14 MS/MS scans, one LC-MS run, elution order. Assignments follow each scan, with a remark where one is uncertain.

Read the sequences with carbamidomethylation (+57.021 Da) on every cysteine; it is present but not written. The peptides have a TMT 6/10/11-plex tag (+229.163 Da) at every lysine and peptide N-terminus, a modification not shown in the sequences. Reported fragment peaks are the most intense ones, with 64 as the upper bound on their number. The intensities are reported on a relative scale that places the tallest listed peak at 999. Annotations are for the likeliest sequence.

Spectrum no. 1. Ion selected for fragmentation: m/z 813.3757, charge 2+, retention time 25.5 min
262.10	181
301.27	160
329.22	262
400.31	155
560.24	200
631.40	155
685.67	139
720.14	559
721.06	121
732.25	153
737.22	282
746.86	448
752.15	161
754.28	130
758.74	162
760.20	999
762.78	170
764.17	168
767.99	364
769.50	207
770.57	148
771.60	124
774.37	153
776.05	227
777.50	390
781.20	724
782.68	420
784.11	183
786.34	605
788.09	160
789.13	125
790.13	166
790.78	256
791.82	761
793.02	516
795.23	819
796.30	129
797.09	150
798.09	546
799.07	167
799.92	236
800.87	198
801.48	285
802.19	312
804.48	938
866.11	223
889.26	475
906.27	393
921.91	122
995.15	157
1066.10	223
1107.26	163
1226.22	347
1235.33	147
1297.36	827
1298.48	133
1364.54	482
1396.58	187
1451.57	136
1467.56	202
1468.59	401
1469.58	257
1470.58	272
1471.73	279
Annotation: 262.10 y2, 737.22 y5, 866.11 y6, 995.15 y7, 1066.10 y8, 1226.22 y9, 1297.36 y10, 329.22 b1, 400.31 b2, 560.24 b3, 631.40 b4, 760.20 b5, 889.26 b6, 1107.26 b7, 1235.33 b8, 1364.54 b9, 1451.57 b10, 301.27 a1, 804.48 p-18(2+), 1298.48 y10 iso1
Top candidate: VACAEEW[+31.9898]QESR
Estimated confidence: 0.90
Also possible: none in contention
Chemical formula: C64[13C]4H105N18[15N]O25S; Monoisotopic mass: 1624.7354 Da; Backbone bonds with an ion: 10 of 10

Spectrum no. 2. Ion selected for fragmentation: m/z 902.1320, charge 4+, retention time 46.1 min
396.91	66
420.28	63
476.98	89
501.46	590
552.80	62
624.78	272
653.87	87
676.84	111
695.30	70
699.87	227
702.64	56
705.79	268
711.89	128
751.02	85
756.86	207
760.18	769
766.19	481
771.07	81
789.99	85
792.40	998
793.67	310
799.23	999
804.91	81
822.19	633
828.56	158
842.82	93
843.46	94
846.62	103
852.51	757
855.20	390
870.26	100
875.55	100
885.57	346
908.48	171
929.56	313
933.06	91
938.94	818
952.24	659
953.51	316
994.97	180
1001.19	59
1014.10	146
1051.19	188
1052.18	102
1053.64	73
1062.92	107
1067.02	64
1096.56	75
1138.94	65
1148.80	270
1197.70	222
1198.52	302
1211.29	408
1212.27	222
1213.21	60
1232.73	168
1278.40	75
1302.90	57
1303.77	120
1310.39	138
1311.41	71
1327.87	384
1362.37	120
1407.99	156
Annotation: 420.28 y4, 695.30 y7, 792.40 y8, 396.91 y8(2+), 952.24 y9, 476.98 y9(2+), 1051.19 y10, 1211.29 y11, 1310.39 y12, 1302.90 y24(2+), 1001.19 b6, 771.07 b11(2+), 828.56 b12(2+), 653.87 b15(3+), 1067.02 b17(2+), 711.89 b17(3+), 1148.80 b18(2+), 766.19 b18(3+), 799.23 b19(3+), 1278.40 b20(2+), 852.51 b20(3+), 1327.87 b21(2+), 885.57 b21(3+), 1407.99 b22(2+), 938.94 b22(3+), 994.97 b24(3+), 1062.92 b26(3+), 1096.56 b27(3+), 501.46 b6(2+) or b2, 1052.18 y10 iso1, 1212.27 y11 iso1, 1311.41 y12 iso1
Top candidate: DRPCQN[+0.9840]GGQCHDSESSSYVCVCPAGFTGSR
Estimated confidence: 0.90
Also possible: DRPCQ[+0.9840]NGGQCHDSESSSYVCVCPAGFTGSR, probability 0.05
Too few site-determining ions to place the modification firmly.
Chemical formula: C141[13C]4H222N45[15N]O54S4; Monoisotopic mass: 3604.5027 Da; Backbone bonds with an ion: 14 of 29

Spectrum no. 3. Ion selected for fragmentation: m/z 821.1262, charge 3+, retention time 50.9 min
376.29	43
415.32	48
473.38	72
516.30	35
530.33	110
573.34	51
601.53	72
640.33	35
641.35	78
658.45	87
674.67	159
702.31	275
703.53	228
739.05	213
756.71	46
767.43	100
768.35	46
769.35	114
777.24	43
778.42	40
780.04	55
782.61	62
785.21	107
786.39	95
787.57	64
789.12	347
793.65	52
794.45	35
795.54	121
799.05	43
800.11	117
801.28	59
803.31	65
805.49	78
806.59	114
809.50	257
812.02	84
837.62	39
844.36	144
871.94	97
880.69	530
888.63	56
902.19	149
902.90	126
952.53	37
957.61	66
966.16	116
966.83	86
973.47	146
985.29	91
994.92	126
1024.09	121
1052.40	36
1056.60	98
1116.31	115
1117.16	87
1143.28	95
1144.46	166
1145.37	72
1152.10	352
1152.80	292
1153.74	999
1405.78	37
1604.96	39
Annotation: 376.29 y1, 473.38 y2, 530.33 y3, 658.45 y4, 844.36 y6, 601.53 y7(2+), 1405.78 y9, 739.05 y10(2+), 795.54 y11(2+), 880.69 y13(2+), 973.47 y15(2+), 1024.09 y16(2+), 415.32 b2, 516.30 b3, 573.34 b4, 702.31 b5, 985.29 b8, 1056.60 b9, 809.50 b12(2+), 902.90 b14(2+), 966.83 b15(2+), 994.92 b16(2+), 640.33 y4-18, 641.35 y4-17, 769.35 y5-18
Top candidate: GQTGEP[+15.9949]GIAGFKGEQGPK
Estimated confidence: 0.70
Also possible: none in contention

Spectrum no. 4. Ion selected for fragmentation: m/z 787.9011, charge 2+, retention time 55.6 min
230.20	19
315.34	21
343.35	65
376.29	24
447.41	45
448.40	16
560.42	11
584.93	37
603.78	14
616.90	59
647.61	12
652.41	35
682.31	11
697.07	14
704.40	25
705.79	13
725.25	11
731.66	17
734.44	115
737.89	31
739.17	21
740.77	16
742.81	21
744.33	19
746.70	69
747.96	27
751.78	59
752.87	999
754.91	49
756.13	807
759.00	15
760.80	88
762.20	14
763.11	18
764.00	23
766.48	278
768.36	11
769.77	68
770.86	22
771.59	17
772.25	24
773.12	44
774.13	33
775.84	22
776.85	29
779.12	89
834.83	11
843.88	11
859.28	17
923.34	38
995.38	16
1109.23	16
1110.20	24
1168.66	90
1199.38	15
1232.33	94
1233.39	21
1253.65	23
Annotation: nothing assigned
Top candidate: not identified

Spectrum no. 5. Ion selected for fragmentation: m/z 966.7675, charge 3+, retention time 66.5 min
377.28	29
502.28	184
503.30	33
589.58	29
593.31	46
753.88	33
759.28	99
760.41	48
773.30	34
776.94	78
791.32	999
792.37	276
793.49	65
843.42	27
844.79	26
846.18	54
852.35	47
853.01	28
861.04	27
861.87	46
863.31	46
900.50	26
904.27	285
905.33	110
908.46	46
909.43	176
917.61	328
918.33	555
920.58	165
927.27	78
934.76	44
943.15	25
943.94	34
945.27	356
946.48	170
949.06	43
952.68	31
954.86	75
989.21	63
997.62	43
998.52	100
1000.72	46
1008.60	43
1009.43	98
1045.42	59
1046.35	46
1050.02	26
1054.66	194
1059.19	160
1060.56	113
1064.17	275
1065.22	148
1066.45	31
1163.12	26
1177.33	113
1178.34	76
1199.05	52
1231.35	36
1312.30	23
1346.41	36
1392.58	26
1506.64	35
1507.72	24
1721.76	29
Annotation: 593.31 y5, 791.32 y7, 904.27 y8, 1064.17 y9, 1177.33 y10, 1392.58 y12, 776.94 y13(2+), 920.58 y16(2+), 1199.05 y21(2+), 502.28 b3, 759.28 b5, 846.18 b6, 945.27 b7, 1059.19 b8, 1231.35 b10, 1346.41 b11, 1506.64 b12, 753.88 b12(2+), 918.33 b15(2+), 1054.66 b17(2+), 773.30 y7-18, 927.27 b7-18, 852.35 b14-18(2+), 1045.42 b17-18(2+), 503.30 b3 iso1, 760.41 b5 iso1, 792.37 y7 iso1, 905.33 y8 iso1, 1065.22 y9 iso1, 1178.34 y10 iso1, 1507.72 b12 iso1
Top candidate: GTNPCSVNN[+0.9840]GDCSQLCLPTSETTR
Estimated confidence: 0.60
Also possible: GTNPCSVN[+0.9840]NGDCSQLCLPTSETTR, probability 0.20
Too few site-determining ions to place the modification firmly.

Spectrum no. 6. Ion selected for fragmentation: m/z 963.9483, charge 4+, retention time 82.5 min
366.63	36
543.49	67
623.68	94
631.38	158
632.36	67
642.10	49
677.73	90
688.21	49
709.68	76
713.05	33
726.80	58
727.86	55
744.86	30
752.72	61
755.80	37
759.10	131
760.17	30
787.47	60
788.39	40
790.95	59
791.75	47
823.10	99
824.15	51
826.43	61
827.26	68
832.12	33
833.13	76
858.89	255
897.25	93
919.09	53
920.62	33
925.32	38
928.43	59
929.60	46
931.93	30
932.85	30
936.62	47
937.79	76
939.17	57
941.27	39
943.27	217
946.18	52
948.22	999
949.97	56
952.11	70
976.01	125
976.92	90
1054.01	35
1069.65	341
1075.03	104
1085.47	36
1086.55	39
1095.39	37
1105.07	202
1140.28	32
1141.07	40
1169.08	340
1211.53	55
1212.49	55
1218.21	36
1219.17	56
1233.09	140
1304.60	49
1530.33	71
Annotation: 631.38 y4, 543.49 y6(2+), 623.68 y7(2+), 897.25 y11(2+), 976.01 y13(2+), 1140.28 y16(2+), 1218.21 y18(2+), 759.10 b10(2+), 787.47 b11(2+), 823.10 b12(2+), 943.27 y21(3+) or b14-17(2+), 632.36 y4 iso1
Top candidate: FRM[+15.9949]DACCCAVGAAWGTECEECPKPGTK with an M+1 precursor
Estimated confidence: 0.20
Also possible: FR[+0.9840]M[+15.9949]DACCCAVGAAWGTECEECPKPGTK, probability 0.20
The 1 Da shift has two readings: isotope or deamidation.

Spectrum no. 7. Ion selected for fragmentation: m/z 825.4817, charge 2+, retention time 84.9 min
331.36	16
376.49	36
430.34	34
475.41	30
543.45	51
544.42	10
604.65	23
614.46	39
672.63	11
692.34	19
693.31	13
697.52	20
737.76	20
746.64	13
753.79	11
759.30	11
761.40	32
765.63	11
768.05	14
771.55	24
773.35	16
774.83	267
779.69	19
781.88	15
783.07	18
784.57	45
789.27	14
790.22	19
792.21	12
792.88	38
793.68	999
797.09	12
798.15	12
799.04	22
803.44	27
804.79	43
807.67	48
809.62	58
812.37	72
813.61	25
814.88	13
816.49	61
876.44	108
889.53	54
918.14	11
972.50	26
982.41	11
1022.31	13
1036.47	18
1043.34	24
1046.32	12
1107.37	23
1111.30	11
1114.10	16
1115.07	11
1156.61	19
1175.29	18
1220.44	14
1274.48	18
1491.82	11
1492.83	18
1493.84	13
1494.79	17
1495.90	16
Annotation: 376.49 y1, 475.41 y2, 604.65 y3, 774.83 y5, 889.53 y6, 430.34 b2, 543.45 b3, 614.46 b4, 761.40 b5, 876.44 b6, 816.49 p-18(2+), 544.42 b3 iso1
Top candidate: TVIAM[+15.9949]N[+0.9840]GIEVK
Estimated confidence: 0.99
Also possible: none in contention
Chemical formula: C67[13C]8H130N14[15N]2O22S; Monoisotopic mass: 1648.9475 Da; Backbone bonds with an ion: 8 of 10

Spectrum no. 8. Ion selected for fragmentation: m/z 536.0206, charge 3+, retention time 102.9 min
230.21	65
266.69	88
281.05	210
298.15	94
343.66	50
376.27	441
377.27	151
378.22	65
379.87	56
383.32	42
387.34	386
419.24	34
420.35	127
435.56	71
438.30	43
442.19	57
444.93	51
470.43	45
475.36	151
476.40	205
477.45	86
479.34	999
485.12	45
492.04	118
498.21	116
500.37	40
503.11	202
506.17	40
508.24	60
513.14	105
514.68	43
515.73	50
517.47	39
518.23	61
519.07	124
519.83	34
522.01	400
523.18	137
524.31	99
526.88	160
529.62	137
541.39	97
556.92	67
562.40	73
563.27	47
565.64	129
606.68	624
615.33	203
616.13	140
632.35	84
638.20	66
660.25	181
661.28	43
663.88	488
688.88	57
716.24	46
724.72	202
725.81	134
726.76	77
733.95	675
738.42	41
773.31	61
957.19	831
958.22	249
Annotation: 266.69 y2(2+), 379.87 y4(2+), 632.35 y9(2+), 442.19 b2, 541.39 b3
Top candidate: IVVPPLPEKR
Estimated confidence: 0.65
Also possible: ILRNM[+15.9949]KK, probability 0.05
Different peptides fit this precursor.

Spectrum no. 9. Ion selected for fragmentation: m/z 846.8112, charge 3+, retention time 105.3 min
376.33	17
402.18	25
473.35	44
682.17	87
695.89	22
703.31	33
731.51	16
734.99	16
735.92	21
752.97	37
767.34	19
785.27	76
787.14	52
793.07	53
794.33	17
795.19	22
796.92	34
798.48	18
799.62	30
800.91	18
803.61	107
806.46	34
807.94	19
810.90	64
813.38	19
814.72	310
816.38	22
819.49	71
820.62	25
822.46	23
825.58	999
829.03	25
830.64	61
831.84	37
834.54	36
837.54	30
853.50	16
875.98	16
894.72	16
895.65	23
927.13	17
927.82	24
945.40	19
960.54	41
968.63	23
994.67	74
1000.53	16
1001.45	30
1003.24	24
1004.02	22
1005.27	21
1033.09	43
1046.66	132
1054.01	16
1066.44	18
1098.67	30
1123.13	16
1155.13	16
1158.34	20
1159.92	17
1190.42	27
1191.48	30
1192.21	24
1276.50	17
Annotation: 473.35 y2, 682.17 b7(2+), 787.14 b9(2+), 830.64 b10(2+)
Top candidate: ILEQYEKPLSEM[+15.9949]EPK with an M+1 precursor
Estimated confidence: 0.70
Also possible: none in contention

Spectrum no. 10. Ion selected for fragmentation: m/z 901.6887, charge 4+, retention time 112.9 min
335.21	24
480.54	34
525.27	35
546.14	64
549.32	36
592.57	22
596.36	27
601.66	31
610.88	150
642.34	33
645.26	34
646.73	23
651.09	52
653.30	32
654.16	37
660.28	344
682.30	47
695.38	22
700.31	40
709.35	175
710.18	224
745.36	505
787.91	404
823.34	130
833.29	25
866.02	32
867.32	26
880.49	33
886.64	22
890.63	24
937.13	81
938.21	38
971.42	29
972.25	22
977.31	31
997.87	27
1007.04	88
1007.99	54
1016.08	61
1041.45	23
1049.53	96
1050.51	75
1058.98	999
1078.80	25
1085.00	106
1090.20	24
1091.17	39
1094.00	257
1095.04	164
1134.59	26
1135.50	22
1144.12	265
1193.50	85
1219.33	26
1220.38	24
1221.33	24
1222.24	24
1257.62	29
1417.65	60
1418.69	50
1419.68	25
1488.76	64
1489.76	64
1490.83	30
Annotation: 335.21 y2, 549.32 y4, 653.30 y12(2+), 710.18 y14(2+), 823.34 y17(2+), 1058.98 y22(2+), 1094.00 y23(2+), 1193.50 y25(2+), 1257.62 y26(2+), 645.26 b5, 833.29 b7, 977.31 b9, 660.28 b12(2+), 1417.65 b13, 709.35 b13(2+), 1488.76 b14, 745.36 b14(2+), 1016.08 b20(2+), 1049.53 y22-18(2+), 1085.00 y23-18(2+), 1007.04 b20-18(2+), 937.13 b18(2+) or y8, 1418.69 b13 iso1, 1489.76 b14 iso1
Top candidate: SPSGSTSSGLEVVAPEGTSAPGGGPGTLDDSATICR
Estimated confidence: 0.90
Also possible: none in contention
Chemical formula: C145[13C]4H244N41[15N]O59S; Monoisotopic mass: 3602.7209 Da; Backbone bonds with an ion: 14 of 35; Cleavage: one end was not made by the enzyme

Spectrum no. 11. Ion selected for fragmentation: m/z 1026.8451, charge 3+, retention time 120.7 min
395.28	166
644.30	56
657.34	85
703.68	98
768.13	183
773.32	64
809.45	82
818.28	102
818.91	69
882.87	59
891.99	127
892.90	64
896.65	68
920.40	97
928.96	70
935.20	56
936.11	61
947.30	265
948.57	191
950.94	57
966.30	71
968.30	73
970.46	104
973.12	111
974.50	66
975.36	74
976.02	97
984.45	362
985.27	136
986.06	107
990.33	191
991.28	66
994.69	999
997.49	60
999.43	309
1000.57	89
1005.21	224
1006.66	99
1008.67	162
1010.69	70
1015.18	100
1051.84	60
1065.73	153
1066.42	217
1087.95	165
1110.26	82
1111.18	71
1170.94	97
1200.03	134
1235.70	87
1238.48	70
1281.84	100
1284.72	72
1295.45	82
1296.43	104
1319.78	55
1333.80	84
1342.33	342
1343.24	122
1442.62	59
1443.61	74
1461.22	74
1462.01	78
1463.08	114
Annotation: 395.28 y3, 947.30 y8, 1238.48 y10, 1295.45 y11, 1442.62 y12, 950.94 y16(2+), 773.32 b3, 703.68 b8(2+), 768.13 b9(2+), 818.28 b10(2+), 891.99 b11(2+), 920.40 b12(2+), 984.45 b13(2+), 1066.42 b14(2+), 1170.94 b16(2+), 1284.72 b18(2+), 1342.33 b19(2+), 999.43 b5-18, 1000.57 b5-18 iso1
Top candidate: EGKPFCNNETFGQYPLQVN[+0.9840]GYR with an M+1 precursor
Estimated confidence: 0.90
Also possible: none in contention
Chemical formula: C132[13C]8H207N33[15N]2O41S; Monoisotopic mass: 3076.5119 Da; Backbone bonds with an ion: 12 of 21

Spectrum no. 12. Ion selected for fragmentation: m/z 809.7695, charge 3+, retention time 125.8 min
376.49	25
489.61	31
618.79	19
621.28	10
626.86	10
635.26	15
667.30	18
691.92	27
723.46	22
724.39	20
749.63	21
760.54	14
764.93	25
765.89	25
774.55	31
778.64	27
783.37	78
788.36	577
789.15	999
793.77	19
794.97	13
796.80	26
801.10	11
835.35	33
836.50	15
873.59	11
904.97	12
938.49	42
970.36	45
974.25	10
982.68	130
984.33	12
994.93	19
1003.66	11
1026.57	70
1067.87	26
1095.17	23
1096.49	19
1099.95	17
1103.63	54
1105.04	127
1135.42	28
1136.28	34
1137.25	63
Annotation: 376.49 y1, 489.61 y2, 778.64 y4, 982.68 y6, 723.46 b10(2+), 970.36 b14(2+), 788.36 b11-18(2+)
Top candidate: M[+15.9949]SPLRPQNYLFGCELK
Estimated confidence: 0.60
Also possible: MSP[+15.9949]LRPQNYLFGCELK, probability 0.10; MSPLRP[+15.9949]QNYLFGCELK, probability 0.10
Too few site-determining ions to place the modification firmly.

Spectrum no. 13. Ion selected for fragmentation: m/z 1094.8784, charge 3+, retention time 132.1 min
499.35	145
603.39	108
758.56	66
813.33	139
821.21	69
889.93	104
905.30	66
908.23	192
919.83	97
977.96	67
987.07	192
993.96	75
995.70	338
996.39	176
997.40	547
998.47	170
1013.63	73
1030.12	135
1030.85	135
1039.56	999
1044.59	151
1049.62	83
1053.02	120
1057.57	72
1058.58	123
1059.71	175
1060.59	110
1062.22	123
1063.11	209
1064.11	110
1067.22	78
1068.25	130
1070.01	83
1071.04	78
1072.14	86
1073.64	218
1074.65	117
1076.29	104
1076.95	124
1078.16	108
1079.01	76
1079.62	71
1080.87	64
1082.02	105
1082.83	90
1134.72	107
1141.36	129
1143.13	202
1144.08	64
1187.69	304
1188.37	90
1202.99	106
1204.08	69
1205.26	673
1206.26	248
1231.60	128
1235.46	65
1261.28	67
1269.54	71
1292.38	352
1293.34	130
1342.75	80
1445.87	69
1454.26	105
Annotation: 813.33 y6, 997.40 y8, 499.35 y8(2+), 1141.36 y10, 995.70 y18(2+), 1039.56 y19(2+), 1187.69 y22(2+), 1231.60 y23(2+), 821.21 b5, 908.23 b6, 1205.26 b9, 1292.38 b10, 919.83 b15(2+), 1013.63 b17(2+), 1235.46 b22(2+), 1454.26 b27(2+), 998.47 y8 iso1, 1206.26 b9 iso1, 1293.34 b10 iso1
Top candidate: M[+15.9949]QN[+0.9840]NSSPSISPNTSFTSDGSPSPLGGIK
Estimated confidence: 0.40
Also possible: M[+15.9949]QNN[+0.9840]SSPSISPNTSFTSDGSPSPLGGIK, probability 0.35; M[+15.9949]Q[+0.9840]NNSSPSISPNTSFTSDGSPSPLGGIK, probability 0.10
Too few site-determining ions to place the modification firmly.

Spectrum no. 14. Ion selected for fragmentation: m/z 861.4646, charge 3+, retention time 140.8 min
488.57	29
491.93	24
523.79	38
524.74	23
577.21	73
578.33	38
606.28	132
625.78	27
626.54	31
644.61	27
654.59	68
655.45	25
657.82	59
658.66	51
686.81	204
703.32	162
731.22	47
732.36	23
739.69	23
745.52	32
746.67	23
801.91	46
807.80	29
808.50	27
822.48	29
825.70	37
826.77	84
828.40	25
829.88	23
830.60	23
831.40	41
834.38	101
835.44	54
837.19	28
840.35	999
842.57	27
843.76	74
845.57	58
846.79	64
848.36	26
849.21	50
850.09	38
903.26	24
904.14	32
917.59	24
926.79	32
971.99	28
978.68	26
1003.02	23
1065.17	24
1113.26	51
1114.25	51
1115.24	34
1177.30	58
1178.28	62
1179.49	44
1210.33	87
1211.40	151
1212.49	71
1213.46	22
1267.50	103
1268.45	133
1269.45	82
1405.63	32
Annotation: 731.22 y6, 903.26 y8, 1113.26 y10, 1210.33 y11, 606.28 y11(2+), 1267.50 y12, 703.32 y13(2+), 577.21 b3, 1177.30 b9, 686.81 b11(2+), 840.35 b14(2+), 732.36 y6 iso1
Top candidate: TFVPAM[+15.9949]TAIHGPPITAPVVCTR with an M+1 precursor
Estimated confidence: 0.30
Also possible: none in contention

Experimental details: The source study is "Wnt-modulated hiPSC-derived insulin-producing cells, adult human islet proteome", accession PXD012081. Sample source (organism): Homo sapiens. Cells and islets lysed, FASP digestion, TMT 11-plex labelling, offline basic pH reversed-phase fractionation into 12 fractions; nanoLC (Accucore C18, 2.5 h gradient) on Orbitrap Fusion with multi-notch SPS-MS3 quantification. Sample conditions: run type: fraction series; material: hiPSC-derived pancreatic endocrine cells and adult pancreatic islets (mixed in TMT pool); extract: basic pH reversed-phase peptide fraction. Digested with trypsin. Instrument: Orbitrap Fusion (fragmentation by CID). Low-resolution MS/MS; allow 0.5 m/z on fragment masses.